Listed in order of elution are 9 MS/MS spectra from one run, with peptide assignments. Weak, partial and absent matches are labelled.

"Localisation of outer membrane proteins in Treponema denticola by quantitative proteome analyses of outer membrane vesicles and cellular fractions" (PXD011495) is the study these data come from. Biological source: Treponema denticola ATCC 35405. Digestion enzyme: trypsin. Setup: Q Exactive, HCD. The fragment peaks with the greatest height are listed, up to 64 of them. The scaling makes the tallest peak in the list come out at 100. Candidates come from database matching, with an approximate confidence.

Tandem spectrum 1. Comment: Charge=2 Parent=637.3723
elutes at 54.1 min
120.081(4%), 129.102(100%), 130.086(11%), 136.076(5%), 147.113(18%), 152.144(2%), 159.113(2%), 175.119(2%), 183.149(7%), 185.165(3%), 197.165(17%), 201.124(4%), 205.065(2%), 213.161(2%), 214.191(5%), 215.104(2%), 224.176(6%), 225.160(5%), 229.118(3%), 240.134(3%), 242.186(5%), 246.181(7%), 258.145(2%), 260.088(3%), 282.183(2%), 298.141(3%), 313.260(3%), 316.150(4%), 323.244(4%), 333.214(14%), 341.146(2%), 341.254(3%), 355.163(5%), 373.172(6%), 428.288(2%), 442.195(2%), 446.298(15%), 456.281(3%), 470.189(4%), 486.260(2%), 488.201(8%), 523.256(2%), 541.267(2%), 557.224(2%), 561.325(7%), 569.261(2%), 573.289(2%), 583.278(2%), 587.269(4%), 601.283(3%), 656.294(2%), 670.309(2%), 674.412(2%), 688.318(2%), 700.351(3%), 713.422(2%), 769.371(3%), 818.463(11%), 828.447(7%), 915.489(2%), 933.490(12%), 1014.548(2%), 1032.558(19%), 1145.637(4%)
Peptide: KIVDGSLDLSVK
ID confidence: 0.99
Calculated monoisotopic mass: 1272.7289 Da
Precursor error: +0.9 ppm
Intensity explained: 75%
Identified fragments:
129.102,y_1-H2O
130.086,y_1-NH3
147.113,y_1
185.165,IV-CO internal
201.124,SL internal
213.161,IV internal
214.191,a_2
215.104,VD internal
224.176,b_2-H2O
225.160,b_2-NH3
229.118,LD internal
240.134,GSL-H2O internal
242.186,b_2
246.181,y_2
258.145,GSL internal
260.088,DGS internal
298.141,SLD-H2O internal
313.260,a_3
316.150,SLD internal
323.244,b_3-H2O
333.214,y_3
341.254,b_3
373.172,DGSL internal
428.288,y_4-H2O
446.298,y_4
456.281,b_4
561.325,y_5
674.412,y_6
713.422,b_7
818.463,y_8
828.447,b_8
933.490,y_9
1014.548,y_10-H2O
1032.558,y_10
1145.637,y_11

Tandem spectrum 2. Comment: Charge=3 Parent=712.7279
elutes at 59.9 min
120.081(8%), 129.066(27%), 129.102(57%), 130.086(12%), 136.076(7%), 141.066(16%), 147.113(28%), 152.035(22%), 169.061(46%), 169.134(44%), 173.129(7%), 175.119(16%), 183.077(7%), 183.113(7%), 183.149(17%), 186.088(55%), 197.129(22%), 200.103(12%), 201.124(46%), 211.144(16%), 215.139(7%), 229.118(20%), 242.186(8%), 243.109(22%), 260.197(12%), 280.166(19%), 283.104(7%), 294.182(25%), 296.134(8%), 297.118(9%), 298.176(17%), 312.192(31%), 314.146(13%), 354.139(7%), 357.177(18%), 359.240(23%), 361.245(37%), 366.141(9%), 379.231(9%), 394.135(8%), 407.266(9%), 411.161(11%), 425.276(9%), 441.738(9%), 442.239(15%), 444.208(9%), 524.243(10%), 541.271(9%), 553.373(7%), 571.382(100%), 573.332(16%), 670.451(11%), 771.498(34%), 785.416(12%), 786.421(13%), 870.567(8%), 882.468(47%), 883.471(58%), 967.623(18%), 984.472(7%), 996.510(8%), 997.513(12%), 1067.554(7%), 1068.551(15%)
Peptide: GQGGQANLKEGEPVTVPITLK
ID confidence: 0.99
Calculated monoisotopic mass: 2135.1586 Da
Precursor error: +1.5 ppm
Intensity explained: 48%
Identified fragments:
129.102,y_1-H2O
130.086,y_1-NH3
147.113,y_1
169.061,b_2-NH3
186.088,b_2
242.186,y_2-H2O
243.109,b_3
260.197,y_2
280.166,PVT-H2O internal
283.104,b_4-NH3
294.182,PIT-H2O internal
298.176,PVT internal
312.192,PIT internal
314.146,QAN internal
361.245,y_3
411.161,b_5-NH3
425.276,PITL internal
444.208,KEGE internal
553.373,y_5-H2O
571.382,y_5
670.451,y_6
771.498,y_7
870.567,y_8
967.623,y_9
Probable second peptide in the scan: DLQANPPDVDALR/2 at m/z 712.36, with y_1 175.119, b_2 229.118, b_3 357.177, y_3 359.240, y_5 573.332, y_7 785.416, y_8 882.468, y_9 996.510, y_10 1067.554

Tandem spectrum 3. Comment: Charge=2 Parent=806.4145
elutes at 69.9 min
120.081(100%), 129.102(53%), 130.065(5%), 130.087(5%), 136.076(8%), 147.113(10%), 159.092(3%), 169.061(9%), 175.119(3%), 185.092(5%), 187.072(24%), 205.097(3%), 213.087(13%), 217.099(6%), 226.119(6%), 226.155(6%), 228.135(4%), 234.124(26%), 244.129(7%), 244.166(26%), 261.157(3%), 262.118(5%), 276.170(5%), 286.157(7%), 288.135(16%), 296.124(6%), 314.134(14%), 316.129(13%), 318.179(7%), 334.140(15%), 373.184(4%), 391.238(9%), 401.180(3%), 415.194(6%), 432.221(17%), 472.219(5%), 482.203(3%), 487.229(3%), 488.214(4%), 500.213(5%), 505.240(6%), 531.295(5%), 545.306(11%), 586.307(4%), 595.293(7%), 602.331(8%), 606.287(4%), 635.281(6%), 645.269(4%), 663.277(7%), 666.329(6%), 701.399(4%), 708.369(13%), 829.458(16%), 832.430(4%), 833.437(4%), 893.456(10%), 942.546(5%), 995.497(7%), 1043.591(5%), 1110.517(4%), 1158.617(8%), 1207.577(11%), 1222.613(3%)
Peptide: NFKDTIGAVAGM[+15.9949]FPK
ID confidence: 0.99
Calculated monoisotopic mass: 1610.8127 Da
Precursor error: +1.1 ppm
Intensity explained: 54%
Identified fragments:
120.081,imm F
129.102,y_1-H2O
130.087,y_1-NH3
147.113,y_1
226.155,y_2-H2O
228.135,GAV internal
234.124,a_2
244.166,y_2
262.118,b_2
373.184,b_3-NH3
391.238,y_3
487.229,b_4-H2O
488.214,b_4-NH3
505.240,b_4
531.295,y_5-CH4SO
595.293,y_5
602.331,y_6-CH4SO
606.287,b_5
666.329,y_6
701.399,y_7-CH4SO
829.458,y_9-CH4SO
893.456,y_9
942.546,y_10-CH4SO
1043.591,y_11-CH4SO
1158.617,y_12-CH4SO
1222.613,y_12
Probable second peptide in the scan: EGFAPDTWYINGNK/2 at m/z 806.38, with b_2 187.072, y_2 261.157, y_3 318.179, b_3 334.140, y_4 432.221, y_5 545.306, y_6 708.369, y_8 995.497, y_9 1110.517, y_10 1207.577

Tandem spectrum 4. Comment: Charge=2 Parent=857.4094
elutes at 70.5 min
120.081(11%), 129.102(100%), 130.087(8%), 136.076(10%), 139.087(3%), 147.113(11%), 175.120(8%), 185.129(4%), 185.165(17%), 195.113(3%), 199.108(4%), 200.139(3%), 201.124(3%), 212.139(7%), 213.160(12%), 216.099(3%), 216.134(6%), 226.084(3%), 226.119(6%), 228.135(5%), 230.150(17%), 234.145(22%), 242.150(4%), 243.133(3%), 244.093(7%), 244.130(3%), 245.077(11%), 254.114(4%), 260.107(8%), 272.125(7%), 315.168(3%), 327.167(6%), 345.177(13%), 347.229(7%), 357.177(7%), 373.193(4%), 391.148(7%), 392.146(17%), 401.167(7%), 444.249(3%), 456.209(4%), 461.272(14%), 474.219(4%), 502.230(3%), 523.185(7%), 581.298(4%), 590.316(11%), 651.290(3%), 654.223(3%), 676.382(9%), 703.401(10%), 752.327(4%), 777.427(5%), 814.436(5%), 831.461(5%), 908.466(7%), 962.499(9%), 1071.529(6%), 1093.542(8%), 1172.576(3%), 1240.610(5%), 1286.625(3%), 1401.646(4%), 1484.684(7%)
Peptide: TKDEFMMQLENLSK
ID confidence: 0.90
Calculated monoisotopic mass: 1712.8113 Da
Precursor error: -4.1 ppm
Intensity explained: 65%
Identified fragments:
120.081,imm F
129.102,y_1-H2O
130.087,y_1-NH3
147.113,y_1
212.139,b_2-H2O
216.134,y_2-H2O
230.150,b_2
234.145,y_2
315.168,NLS internal
327.167,b_3-H2O
345.177,b_3
347.229,y_3
357.177,LEN internal
373.193,MQL internal
391.148,MMQ internal
392.146,DEF internal
444.249,y_4-NH3
456.209,b_4-H2O
461.272,y_4
474.219,b_4
502.230,MQLE internal
523.185,DEFM internal
590.316,y_5
703.401,y_6
752.327,b_6
814.436,y_7-NH3
831.461,y_7
962.499,y_8
1093.542,y_9
1240.610,y_10
1484.684,y_12

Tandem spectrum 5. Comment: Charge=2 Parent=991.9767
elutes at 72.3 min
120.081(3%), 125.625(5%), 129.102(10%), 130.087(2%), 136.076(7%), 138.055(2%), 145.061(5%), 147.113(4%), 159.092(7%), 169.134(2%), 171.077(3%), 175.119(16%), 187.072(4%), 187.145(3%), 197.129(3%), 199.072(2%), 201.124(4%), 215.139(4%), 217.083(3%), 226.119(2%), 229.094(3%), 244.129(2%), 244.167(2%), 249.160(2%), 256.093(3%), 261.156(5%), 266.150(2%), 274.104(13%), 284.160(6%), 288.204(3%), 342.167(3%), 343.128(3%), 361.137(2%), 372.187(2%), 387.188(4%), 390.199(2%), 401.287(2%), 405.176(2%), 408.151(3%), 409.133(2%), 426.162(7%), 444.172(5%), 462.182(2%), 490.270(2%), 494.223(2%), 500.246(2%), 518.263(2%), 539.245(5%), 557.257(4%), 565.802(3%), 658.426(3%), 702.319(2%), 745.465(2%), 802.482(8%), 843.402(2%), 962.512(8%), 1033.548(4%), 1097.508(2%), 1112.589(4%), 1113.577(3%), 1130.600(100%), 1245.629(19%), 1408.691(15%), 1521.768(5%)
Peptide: SGESTLYDPAC[+57.0215]GSGSLLIR
ID confidence: 0.99
Calculated monoisotopic mass: 1981.9415 Da
Precursor error: -1.3 ppm
Intensity explained: 71%
Identified fragments:
136.076,imm Y
145.061,b_2
175.119,y_1
187.072,GE internal
187.145,TL-CO internal
197.129,TL-H2O internal
199.072,ES-H2O internal
201.124,SL internal
215.139,TL internal
217.083,ES internal
256.093,b_3-H2O
274.104,b_3
288.204,y_2
343.128,b_4-H2O
361.137,b_4
401.287,y_3
444.172,b_5-H2O
462.182,b_5
557.257,b_6-H2O
565.802,y_11++
658.426,y_6
745.465,y_7
802.482,y_8
962.512,y_9
1033.548,y_10
1112.589,y_11-H2O
1113.577,y_11-NH3
1130.600,y_11
1245.629,y_12
1408.691,y_13
1521.768,y_14

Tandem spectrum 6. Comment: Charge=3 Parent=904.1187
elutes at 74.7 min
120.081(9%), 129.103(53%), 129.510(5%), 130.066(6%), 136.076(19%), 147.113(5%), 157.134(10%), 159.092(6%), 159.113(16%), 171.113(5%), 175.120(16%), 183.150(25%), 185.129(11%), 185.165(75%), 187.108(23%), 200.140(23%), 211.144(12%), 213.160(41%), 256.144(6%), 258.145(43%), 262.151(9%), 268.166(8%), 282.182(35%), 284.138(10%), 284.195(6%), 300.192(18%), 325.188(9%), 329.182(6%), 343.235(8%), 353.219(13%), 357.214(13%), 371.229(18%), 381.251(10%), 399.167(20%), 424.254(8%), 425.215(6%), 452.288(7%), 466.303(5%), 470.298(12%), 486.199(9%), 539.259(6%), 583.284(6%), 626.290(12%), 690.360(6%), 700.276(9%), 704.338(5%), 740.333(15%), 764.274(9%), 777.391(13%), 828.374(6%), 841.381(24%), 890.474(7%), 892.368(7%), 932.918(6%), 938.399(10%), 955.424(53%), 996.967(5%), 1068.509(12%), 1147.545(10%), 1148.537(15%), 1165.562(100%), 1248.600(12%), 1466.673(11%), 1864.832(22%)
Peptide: IVSVAIAKPWDSM[+15.9949]MPLNTNSNYSR
ID confidence: 0.50
Next best: IVSVAIAKPWDSMM[+15.9949]PLNTNSNYSR, 0.45
Identified fragments for the leading candidate:
136.076,imm Y
157.134,AI-CO internal
159.092,imm W
159.113,VS-CO internal
171.113,VA internal
175.120,y_1
183.150,PL-CO internal
185.129,AI internal
185.165,a_2
187.108,VS internal
200.140,AK internal
211.144,PL internal
213.160,b_2
256.144,PW-CO internal
258.145,SVA internal
262.151,y_2
282.182,b_3-H2O
284.138,PW internal
284.195,VAI internal
300.192,b_3
325.188,PLN internal
329.182,LNT internal
357.214,VSVA internal
371.229,SVAI internal
381.251,b_4-H2O
399.167,PWD internal
425.215,y_3
452.288,b_5-H2O
470.298,b_5
486.199,PWDS internal
539.259,y_4
583.284,y_10++
626.290,y_5
740.333,y_6
764.274,PWDSM[+15.9949]M internal
841.381,y_7
938.399,y_8-NH3
955.424,y_8
1068.509,y_9
1147.545,y_10-H2O
1148.537,y_10-NH3
1165.562,y_10
1466.673,y_13-CH4SO
1864.832,y_16-CH4SO

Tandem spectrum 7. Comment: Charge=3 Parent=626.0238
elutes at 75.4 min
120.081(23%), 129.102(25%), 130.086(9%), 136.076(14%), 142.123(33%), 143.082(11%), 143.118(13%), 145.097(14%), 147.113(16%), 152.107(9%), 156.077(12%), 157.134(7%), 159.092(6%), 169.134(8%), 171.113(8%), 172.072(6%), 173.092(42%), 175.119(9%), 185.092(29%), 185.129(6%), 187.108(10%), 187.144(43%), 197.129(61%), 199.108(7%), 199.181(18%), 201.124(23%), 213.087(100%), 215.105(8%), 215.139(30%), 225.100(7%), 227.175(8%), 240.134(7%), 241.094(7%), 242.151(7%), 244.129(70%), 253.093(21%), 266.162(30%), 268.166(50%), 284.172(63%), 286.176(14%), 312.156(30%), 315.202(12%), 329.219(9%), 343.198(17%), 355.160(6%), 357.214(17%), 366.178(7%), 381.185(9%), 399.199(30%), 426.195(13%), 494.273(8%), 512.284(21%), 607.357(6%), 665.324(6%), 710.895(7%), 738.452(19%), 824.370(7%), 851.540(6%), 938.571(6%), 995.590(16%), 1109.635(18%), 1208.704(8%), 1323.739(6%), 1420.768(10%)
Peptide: ITAAVPDVNGSLLLIDHK
ID confidence: 0.99
Calculated monoisotopic mass: 1875.0466 Da
Precursor error: +1.6 ppm
Intensity explained: 83%
Identified fragments:
129.102,y_1-H2O
130.086,y_1-NH3
143.082,AA internal
143.118,AV-CO internal
145.097,TA-CO internal
147.113,y_1
171.113,AV internal
172.072,NG internal
173.092,TA internal
185.092,PD-CO internal
187.108,DV-CO internal
187.144,a_2
197.129,b_2-H2O
199.181,LL-CO internal
201.124,SL internal
213.087,PD internal
215.105,DV internal
215.139,b_2
225.100,DH-CO internal
227.175,LL internal
242.151,AAV internal
244.129,TAA internal
253.093,DH internal
266.162,y_2-H2O
268.166,b_3-H2O
284.172,y_2
286.176,b_3
312.156,VPD internal
329.219,a_4
343.198,TAAV internal
357.214,b_4
366.178,IDH internal
381.185,y_3-H2O
399.199,y_3
494.273,y_4-H2O
512.284,y_4
607.357,y_5-H2O
710.895,y_13++
738.452,y_6
851.540,y_7
938.571,y_8
995.590,y_9
1109.635,y_10
1208.704,y_11
1323.739,y_12

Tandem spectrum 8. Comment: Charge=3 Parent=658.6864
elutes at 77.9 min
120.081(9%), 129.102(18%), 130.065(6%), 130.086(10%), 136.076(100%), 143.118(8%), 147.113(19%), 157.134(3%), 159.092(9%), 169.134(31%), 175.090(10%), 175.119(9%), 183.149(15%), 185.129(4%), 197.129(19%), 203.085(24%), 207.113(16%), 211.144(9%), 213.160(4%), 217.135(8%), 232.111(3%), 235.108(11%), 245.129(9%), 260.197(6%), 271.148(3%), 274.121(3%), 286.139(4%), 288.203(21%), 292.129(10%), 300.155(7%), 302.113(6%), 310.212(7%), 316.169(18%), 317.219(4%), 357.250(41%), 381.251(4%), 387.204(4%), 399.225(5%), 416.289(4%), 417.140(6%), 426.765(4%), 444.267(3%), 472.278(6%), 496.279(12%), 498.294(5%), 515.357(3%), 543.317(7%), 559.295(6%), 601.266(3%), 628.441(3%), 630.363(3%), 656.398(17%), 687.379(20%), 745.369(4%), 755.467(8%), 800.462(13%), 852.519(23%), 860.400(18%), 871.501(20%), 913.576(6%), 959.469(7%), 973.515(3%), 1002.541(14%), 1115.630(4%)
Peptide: KMALDWDVYPVLADPIK
ID confidence: 0.99
Calculated monoisotopic mass: 1973.0332 Da
Precursor error: +2.1 ppm
Intensity explained: 69%
Identified fragments:
129.102,y_1-H2O
130.086,y_1-NH3
136.076,imm Y
147.113,y_1
157.134,AL-CO internal
159.092,imm W
169.134,PV-CO internal
175.090,MA-CO internal
183.149,PI-CO internal
185.129,AL internal
197.129,PV internal
203.085,MA internal
211.144,PI internal
213.160,VL internal
260.197,y_2
271.148,b_5-H2O++
274.121,DW-CO internal
300.155,ALD internal
302.113,DW internal
310.212,PVL internal
316.169,MAL internal
357.250,y_3
381.251,PVLA internal
399.225,VLAD internal
417.140,DWD internal
426.765,y_8++
444.267,b_4
472.278,y_4
496.279,PVLAD internal
543.317,y_5
559.295,b_5
656.398,y_6
745.369,b_6
755.467,y_7
852.519,y_8
860.400,b_7
959.469,b_8
Probable second peptide in the scan: YAGIGDIIVVAVK/2 at m/z 659.39, with b_2 235.108, b_3 292.129, y_3 317.219, y_4 416.289, y_5 515.357, y_6 628.441, y_9 913.576

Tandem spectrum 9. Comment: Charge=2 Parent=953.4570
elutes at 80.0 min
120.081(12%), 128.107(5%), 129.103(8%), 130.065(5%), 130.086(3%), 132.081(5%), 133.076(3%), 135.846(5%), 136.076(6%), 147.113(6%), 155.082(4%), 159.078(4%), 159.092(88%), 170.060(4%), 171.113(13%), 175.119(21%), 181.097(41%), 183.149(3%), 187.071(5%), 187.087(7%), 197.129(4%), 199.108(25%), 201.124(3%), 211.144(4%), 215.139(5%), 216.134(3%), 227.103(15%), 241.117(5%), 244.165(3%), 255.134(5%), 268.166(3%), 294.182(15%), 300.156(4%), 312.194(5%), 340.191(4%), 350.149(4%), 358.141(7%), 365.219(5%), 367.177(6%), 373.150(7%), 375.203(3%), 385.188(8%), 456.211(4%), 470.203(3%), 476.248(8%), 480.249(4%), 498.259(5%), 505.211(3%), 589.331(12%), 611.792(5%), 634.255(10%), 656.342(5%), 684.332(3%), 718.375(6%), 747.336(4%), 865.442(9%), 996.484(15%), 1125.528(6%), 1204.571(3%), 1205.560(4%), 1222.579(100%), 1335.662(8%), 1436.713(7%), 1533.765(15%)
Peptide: GEWPTLPEMFEITAER
ID confidence: 0.99
Calculated monoisotopic mass: 1904.8978 Da
Precursor error: +0.8 ppm
Intensity explained: 82%
Identified fragments:
120.081,imm F
159.078,a_2
159.092,imm W
171.113,PT-CO internal
175.119,y_1
181.097,PT-H2O internal
183.149,LP-CO internal
187.071,b_2
197.129,TL-H2O internal
199.108,PT internal
211.144,LP internal
215.139,TL internal
227.103,PE internal
294.182,PTL-H2O internal
312.194,PTL internal
358.141,PEM internal
367.177,WPT-H2O internal
373.150,b_3
375.203,y_3
385.188,WPT internal
470.203,b_4
476.248,y_4
505.211,PEMF internal
589.331,y_5
611.792,y_10++
634.255,PEMFE internal
656.342,a_6
684.332,b_6
718.375,y_6
747.336,PEMFEI internal
865.442,y_7
996.484,y_8
1125.528,y_9
1204.571,y_10-H2O
1205.560,y_10-NH3
1222.579,y_10
1335.662,y_11
1436.713,y_12
1533.765,y_13